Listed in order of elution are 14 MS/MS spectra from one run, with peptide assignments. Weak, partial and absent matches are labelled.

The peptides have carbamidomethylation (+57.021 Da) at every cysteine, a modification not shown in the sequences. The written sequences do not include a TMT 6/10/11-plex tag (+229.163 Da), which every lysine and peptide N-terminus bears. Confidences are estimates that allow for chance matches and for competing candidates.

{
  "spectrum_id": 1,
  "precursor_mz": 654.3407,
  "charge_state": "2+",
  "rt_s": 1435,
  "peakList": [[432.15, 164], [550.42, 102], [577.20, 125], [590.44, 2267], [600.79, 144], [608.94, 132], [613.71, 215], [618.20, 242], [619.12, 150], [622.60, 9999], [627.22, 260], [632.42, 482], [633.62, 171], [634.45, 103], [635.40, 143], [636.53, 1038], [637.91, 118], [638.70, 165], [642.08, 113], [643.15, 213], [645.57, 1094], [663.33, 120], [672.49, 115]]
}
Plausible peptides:
- SYTM(ox)M(ox)GK, probability 0.60
Interpreted peaks: precursor-H2O²⁺ (645.57)

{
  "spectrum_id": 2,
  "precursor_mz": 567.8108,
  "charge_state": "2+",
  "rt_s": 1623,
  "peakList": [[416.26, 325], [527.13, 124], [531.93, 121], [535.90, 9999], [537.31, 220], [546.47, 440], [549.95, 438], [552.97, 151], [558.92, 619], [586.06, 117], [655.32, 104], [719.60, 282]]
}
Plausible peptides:
- ADVAQM(ox)VR, probability 0.90
Theoretical neutral mass: 1133.6066 Da; Precursor error: +0.4 ppm; Intensity explained: 9%
Interpreted peaks: b2 (416.26), precursor-H2O²⁺ (558.92), y6 (719.60)

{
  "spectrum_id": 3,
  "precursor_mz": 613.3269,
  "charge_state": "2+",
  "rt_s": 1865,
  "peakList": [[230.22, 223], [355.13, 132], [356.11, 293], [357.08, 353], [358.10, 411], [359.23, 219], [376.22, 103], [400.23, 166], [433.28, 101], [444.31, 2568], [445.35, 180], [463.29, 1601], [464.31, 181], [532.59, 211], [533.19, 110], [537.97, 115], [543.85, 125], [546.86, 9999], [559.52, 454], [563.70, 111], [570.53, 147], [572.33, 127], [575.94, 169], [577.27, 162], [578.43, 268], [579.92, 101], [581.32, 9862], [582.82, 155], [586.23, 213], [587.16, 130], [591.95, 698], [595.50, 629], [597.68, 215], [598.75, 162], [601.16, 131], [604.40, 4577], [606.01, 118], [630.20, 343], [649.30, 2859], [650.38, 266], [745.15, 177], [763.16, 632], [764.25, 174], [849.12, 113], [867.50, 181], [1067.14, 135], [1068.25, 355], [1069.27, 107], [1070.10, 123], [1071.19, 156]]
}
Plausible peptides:
- ADMTDSK, probability 0.50
- MSEGESK, probability 0.20
Another sequence also explains some of the peaks.
Interpreted peaks, taking the likeliest candidate: y1-H2O (358.10), y2 (463.29), y2 13C (464.31), b3 (546.86), y3 (578.43), precursor-H2O²⁺ (604.40), b4-H2O (630.20), b5 (763.16), b5 13C (764.25)

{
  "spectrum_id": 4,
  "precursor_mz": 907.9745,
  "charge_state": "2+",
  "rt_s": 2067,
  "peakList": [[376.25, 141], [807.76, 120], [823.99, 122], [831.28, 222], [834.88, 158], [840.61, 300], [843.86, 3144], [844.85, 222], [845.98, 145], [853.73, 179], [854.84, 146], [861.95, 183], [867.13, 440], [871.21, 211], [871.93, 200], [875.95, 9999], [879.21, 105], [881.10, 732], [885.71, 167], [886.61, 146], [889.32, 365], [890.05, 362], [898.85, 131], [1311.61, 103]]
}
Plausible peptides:
- STM(ox)M(ox)TQEQIQK, probability 0.60
Interpreted peaks: y1 (376.25), b9 (1311.61)

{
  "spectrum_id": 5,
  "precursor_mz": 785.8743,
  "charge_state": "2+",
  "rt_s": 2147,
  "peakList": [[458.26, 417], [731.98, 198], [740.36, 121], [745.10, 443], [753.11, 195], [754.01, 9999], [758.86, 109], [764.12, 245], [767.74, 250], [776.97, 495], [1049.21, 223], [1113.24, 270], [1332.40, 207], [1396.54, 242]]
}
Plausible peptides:
- LDTM(ox)NTTCVDR, probability 0.60
Interpreted peaks: b2 (458.26), precursor-H2O²⁺ (776.97), y9 (1113.24), b10 (1396.54)

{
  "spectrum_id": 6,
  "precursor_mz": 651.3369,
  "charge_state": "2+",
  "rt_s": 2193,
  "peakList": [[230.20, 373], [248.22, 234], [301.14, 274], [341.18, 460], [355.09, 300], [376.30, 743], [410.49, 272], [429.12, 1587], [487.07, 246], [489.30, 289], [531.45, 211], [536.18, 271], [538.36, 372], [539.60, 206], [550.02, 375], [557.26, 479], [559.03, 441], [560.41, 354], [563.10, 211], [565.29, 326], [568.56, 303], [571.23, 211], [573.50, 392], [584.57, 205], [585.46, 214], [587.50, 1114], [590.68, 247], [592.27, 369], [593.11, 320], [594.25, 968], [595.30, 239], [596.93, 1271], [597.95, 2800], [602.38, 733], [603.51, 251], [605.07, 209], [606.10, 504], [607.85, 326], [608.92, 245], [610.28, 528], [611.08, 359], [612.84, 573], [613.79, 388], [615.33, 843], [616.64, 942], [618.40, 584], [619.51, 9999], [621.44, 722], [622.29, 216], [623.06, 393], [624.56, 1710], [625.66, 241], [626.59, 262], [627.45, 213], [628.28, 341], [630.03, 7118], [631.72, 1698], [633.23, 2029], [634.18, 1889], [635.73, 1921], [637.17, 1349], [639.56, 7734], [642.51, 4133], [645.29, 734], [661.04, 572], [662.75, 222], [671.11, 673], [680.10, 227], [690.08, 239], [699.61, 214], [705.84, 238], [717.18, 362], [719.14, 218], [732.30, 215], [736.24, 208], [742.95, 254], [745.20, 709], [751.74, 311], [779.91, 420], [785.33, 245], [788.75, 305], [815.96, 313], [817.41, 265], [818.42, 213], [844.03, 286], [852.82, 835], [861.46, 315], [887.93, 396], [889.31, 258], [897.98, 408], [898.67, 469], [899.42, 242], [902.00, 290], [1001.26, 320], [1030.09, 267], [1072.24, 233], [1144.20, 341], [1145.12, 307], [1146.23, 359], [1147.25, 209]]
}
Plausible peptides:
- AVCGQPGMPR, probability 0.90
Theoretical neutral mass: 1300.6583 Da; Precursor error: +0.7 ppm; Intensity explained: 7%
Interpreted peaks: b1 (301.14), y5 (557.26), b3 (560.41), precursor-H2O²⁺ (642.51), b7 (899.42)

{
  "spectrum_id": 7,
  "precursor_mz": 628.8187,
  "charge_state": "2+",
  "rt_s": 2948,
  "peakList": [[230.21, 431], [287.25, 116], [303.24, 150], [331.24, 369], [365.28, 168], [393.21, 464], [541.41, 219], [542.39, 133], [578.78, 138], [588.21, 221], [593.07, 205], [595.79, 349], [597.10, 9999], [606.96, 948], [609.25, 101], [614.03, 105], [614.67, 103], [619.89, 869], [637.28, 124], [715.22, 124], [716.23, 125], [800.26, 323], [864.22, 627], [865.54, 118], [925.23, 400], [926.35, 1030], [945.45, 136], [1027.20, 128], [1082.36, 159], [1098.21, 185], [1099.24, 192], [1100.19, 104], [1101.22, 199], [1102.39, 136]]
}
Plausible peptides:
- YPFPM(ox)SNR, probability 0.90
Theoretical neutral mass: 1255.6222 Da; Precursor error: +0.5 ppm; Intensity explained: 10%
Interpreted peaks: b1 (393.21), precursor-H2O²⁺ (619.89), y7 (864.22)

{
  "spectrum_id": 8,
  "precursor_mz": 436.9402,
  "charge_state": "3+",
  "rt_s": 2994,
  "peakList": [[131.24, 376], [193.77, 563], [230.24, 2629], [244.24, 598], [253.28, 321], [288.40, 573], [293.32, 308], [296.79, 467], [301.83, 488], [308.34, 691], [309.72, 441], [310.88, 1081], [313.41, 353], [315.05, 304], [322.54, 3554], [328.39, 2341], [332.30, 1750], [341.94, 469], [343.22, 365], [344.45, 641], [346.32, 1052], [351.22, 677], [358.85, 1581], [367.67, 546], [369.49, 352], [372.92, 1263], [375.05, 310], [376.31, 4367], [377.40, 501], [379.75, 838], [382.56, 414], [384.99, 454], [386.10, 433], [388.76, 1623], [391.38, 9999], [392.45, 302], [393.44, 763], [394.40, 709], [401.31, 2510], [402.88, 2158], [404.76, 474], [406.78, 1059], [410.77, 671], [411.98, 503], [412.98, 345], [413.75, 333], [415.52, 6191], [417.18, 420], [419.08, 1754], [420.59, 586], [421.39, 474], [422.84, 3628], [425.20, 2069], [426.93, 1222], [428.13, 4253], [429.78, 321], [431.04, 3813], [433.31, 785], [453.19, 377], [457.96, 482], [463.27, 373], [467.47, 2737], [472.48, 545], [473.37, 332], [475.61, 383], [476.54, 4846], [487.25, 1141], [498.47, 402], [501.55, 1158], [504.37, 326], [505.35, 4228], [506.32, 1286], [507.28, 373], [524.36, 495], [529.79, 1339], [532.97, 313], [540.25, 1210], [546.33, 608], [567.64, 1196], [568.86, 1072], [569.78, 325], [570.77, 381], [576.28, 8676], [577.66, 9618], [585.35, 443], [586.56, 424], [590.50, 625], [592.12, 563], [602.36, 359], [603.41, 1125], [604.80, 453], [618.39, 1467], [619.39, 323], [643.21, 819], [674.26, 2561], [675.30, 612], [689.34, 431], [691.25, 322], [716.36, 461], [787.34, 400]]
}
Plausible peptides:
- RFSALEK, probability 0.99
Theoretical neutral mass: 1307.7967 Da; Precursor error: +1.6 ppm; Intensity explained: 20%
Interpreted peaks: b3²⁺ (310.88), b4²⁺ (346.32), y1 (376.31), y1 13C (377.40), y5²⁺ (388.76), b5²⁺ (402.88), precursor-H2O³⁺ (431.04), b6²⁺ (467.47), y2-H2O (487.25), y2 (505.35), y2 13C (506.32), b3-NH3 (603.41), y3 (618.39), y3 13C (619.39)

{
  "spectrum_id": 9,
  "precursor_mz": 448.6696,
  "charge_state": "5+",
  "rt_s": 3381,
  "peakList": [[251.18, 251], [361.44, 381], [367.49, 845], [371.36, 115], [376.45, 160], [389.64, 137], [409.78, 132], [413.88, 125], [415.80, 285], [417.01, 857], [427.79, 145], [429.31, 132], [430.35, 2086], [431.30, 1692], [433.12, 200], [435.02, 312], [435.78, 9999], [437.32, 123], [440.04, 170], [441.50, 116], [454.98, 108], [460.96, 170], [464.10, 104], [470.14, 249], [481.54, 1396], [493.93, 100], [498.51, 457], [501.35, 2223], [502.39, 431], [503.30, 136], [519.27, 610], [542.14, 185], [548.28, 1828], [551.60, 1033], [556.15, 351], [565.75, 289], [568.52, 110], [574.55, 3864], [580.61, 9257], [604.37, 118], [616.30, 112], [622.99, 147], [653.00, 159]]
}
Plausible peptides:
- SLAPSIHGHDYVKK, probability 0.99
Theoretical neutral mass: 2238.3093 Da; Precursor error: +1.0 ppm; Intensity explained: 81%
Interpreted peaks: y2²⁺ (367.49), y3²⁺ (417.01), b2 (430.35), y7³⁺ (435.78), y8³⁺ (481.54), y4²⁺ (498.51), b3 (501.35), b3 13C (502.39), y9³⁺ (519.27), y10³⁺ (548.28), y11-H2O³⁺ (574.55), y11³⁺ (580.61)

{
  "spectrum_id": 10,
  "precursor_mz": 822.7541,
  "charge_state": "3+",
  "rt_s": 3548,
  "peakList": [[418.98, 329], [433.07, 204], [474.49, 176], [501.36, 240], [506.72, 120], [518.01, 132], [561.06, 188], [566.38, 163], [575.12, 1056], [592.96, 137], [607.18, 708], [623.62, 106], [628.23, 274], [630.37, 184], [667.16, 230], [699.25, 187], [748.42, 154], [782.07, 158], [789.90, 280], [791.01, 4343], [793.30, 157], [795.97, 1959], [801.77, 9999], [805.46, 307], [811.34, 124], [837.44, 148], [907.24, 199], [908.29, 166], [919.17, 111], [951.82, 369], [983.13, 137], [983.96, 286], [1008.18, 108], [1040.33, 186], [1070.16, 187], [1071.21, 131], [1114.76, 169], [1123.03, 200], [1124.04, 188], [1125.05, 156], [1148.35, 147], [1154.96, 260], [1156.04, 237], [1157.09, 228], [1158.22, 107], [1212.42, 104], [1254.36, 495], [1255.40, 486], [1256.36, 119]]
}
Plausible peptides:
- KNYM(ox)SNPSYNYEIVNR, probability 0.99
Theoretical neutral mass: 2465.2415 Da; Precursor error: -0.4 ppm; Intensity explained: 42%
Interpreted peaks: y10²⁺ (628.23), y13²⁺ (801.77), y10 (1254.36), y10 13C (1255.40)

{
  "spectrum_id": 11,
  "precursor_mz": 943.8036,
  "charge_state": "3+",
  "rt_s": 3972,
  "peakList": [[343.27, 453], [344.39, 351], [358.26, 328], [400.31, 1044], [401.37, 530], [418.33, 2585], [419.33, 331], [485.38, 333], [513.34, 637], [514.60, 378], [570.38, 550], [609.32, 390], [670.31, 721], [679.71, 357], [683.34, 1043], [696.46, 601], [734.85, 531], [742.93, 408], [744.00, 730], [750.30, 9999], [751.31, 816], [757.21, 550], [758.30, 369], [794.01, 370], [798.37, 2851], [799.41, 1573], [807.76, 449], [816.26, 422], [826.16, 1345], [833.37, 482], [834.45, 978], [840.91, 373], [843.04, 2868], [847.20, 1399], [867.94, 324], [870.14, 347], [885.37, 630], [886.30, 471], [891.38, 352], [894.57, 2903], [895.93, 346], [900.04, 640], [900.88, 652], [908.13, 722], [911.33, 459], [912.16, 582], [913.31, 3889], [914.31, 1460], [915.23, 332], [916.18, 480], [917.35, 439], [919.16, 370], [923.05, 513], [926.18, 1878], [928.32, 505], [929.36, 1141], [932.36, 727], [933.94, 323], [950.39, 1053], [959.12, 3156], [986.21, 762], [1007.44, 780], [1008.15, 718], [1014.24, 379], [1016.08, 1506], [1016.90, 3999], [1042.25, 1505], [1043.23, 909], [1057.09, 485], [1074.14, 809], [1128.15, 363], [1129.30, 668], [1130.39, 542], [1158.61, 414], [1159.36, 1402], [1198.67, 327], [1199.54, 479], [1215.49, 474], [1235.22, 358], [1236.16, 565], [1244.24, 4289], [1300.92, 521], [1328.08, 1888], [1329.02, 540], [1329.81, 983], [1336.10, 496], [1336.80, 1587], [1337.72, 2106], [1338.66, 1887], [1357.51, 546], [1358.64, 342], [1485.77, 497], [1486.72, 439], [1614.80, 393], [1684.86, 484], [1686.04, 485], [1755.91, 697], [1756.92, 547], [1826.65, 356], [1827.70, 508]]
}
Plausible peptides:
- LGLGLDDESNNQQAAATQSPGDSRR, probability 0.99
Theoretical neutral mass: 2828.3852 Da; Precursor error: +1.3 ppm; Intensity explained: 46%
Interpreted peaks: b1 (343.27), y3 (418.33), y3 13C (419.33), b3 (513.34), b4 (570.38), b5 (683.34), y7-NH3 (757.21), y15²⁺ (794.01), b6 (798.37), b6 13C (799.41), b14²⁺ (843.04), y17²⁺ (894.57), b7 (913.31), b7 13C (914.31), y18-NH3²⁺ or y18-H2O²⁺ (950.39), y18²⁺ (959.12), y19²⁺ (1016.90), b8 (1042.25), b8 13C (1043.23), y20²⁺ (1074.14), y22²⁺ (1159.36), y24²⁺ (1244.24), b24²⁺ (1328.08), b11 (1357.51), b11 13C (1358.64), b12 (1485.77), b12 13C (1486.72), b14 (1684.86), b14 13C (1686.04), b15 (1755.91), b15 13C (1756.92)

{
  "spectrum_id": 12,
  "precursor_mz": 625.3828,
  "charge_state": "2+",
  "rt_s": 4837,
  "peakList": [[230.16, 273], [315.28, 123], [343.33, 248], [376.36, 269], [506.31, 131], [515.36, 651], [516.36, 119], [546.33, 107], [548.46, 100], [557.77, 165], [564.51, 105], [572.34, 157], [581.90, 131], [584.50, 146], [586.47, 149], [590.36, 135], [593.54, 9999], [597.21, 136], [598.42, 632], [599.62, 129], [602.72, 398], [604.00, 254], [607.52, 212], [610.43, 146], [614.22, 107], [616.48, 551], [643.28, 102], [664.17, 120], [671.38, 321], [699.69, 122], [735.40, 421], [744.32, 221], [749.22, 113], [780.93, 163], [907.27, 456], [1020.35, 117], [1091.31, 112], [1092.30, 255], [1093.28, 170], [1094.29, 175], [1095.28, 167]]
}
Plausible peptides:
- IGDVM(ox)LK, probability 0.90
Theoretical neutral mass: 1248.7517 Da; Precursor error: -0.6 ppm; Intensity explained: 12%
Interpreted peaks: b1 (343.33), y1 (376.36), b3 (515.36), b3 13C (516.36), precursor-H2O²⁺ (616.48), y4 (735.40)

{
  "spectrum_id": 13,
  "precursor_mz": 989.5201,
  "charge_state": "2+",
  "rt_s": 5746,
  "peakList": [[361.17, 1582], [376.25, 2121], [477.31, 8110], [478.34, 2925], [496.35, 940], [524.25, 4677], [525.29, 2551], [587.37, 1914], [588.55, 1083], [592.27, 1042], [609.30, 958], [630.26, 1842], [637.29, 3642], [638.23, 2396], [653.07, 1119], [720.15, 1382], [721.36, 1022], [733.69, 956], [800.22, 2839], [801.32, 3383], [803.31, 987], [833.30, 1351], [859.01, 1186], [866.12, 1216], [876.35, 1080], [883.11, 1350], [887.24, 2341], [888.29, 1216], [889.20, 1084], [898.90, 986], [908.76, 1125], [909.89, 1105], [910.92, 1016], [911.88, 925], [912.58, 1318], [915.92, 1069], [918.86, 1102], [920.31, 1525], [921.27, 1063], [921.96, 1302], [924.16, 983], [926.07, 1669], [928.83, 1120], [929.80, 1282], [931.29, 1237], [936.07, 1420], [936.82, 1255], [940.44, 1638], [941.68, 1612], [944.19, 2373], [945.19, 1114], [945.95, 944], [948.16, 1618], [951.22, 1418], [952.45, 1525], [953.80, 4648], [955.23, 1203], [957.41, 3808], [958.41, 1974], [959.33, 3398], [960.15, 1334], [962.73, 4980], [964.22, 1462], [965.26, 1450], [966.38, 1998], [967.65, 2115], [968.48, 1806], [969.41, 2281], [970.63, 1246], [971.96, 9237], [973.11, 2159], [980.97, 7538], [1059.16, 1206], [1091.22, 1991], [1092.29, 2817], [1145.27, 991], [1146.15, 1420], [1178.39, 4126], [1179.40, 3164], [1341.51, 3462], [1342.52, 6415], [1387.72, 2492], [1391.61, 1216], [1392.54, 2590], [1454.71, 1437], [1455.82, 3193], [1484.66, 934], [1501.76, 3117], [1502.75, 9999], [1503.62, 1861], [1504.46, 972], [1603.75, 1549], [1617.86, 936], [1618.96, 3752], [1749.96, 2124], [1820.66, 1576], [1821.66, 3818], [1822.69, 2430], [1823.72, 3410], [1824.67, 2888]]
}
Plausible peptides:
- MYIYSGNSLQDTK, probability 0.99
Theoretical neutral mass: 1977.0283 Da; Precursor error: -1.3 ppm; Intensity explained: 25%
Interpreted peaks: b1 (361.17), y1 (376.25), y2 (477.31), y2 13C (478.34), a2 (496.35), b2 (524.25), y3 (592.27), a3 (609.30), b3 (637.29), y4 (720.15), b4 (800.22), y5 (833.30), b5 (887.24), b5 13C (888.29), y6 (920.31), y6 13C (921.27), y9 (1178.39), y9 13C (1179.40), y10 (1341.51), y11 (1454.71), b11-NH3 (1484.66), b11 (1501.76), y12 (1617.86)

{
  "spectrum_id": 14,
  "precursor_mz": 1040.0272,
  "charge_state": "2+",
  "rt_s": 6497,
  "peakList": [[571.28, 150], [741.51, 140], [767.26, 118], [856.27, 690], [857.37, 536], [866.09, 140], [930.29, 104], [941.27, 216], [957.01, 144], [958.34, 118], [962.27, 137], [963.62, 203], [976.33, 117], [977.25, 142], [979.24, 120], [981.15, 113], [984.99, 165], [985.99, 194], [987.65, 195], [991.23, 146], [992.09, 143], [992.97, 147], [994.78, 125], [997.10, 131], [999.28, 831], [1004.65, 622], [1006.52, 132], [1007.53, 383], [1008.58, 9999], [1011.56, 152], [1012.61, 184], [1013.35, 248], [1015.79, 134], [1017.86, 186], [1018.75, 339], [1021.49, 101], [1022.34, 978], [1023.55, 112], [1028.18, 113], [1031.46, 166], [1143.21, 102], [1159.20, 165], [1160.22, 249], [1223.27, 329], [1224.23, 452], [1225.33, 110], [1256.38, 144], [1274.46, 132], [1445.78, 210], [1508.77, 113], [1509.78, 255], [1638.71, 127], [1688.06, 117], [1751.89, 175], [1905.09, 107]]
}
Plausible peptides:
- VIEGLDTGLQGM(ox)CVGER, probability 0.90
Theoretical neutral mass: 2078.0339 Da; Precursor error: +2.9 ppm; Intensity explained: 3%
Interpreted peaks: b6 (856.27)

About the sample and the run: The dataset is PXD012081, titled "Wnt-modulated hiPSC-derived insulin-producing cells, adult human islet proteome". The biological source of the sample is Homo sapiens. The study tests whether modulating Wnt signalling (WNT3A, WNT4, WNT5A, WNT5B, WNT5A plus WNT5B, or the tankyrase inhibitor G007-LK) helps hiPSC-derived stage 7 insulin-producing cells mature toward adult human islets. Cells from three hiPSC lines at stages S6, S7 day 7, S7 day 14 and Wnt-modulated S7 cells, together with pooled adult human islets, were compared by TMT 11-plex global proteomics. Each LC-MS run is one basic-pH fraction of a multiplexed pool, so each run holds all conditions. Experimental condition: run type: fraction series; material: hiPSC-derived pancreatic endocrine cells and adult pancreatic islets (mixed in TMT pool); extract: basic pH reversed-phase peptide fraction. Proteolysis was carried out with trypsin. Note that the data were acquired on Orbitrap Fusion with CID fragmentation. The fragment scans are low resolution (about ±0.5 m/z).